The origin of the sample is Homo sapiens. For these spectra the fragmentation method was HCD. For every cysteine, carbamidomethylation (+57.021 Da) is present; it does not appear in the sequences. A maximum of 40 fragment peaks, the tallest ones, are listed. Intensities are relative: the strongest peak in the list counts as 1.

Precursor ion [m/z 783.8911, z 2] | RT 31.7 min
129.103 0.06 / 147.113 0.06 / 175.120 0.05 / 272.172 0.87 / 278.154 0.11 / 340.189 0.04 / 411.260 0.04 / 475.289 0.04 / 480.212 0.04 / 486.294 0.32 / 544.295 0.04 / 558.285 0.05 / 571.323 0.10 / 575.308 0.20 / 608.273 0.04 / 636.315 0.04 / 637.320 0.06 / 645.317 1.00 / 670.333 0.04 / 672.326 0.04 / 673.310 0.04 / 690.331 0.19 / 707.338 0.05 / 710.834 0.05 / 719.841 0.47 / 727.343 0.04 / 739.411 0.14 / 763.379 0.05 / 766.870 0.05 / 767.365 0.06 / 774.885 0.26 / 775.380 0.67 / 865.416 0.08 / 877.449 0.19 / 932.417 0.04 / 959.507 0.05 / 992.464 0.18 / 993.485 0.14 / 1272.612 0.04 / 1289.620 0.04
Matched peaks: b11++ 645.317, parent-NH3++ 775.380, parent-H2O++ 774.885, b4+ 575.308, b5+ 690.331, y8+ 877.449, y9+ 992.464, y2+ 278.154, y1-H2O+ 129.103, y1+ 147.113, b4-NH3+ 558.285, y6+ 707.338, b8+ 959.507, b12++ 710.834, b11-H2O++ 636.315, b5-NH3+ 673.310, b11-NH3+ 1272.612, b11+ 1289.620, b9++ 544.295, y5+ 608.273, y4+ 480.212, b5-H2O+ 672.326
Possible sequences: {"RRFDDAVVQSDMK": "99%"}
Modifications: none | Mass error: +3.6 ppm | Matched intensity: 57% | Backbone bonds with an ion: 7 of 12 | Organism: Homo sapiens | Neutral mass: 1565.768 Da | Residues whose order the peaks leave open: R1-D4, A6-V7, S10-D11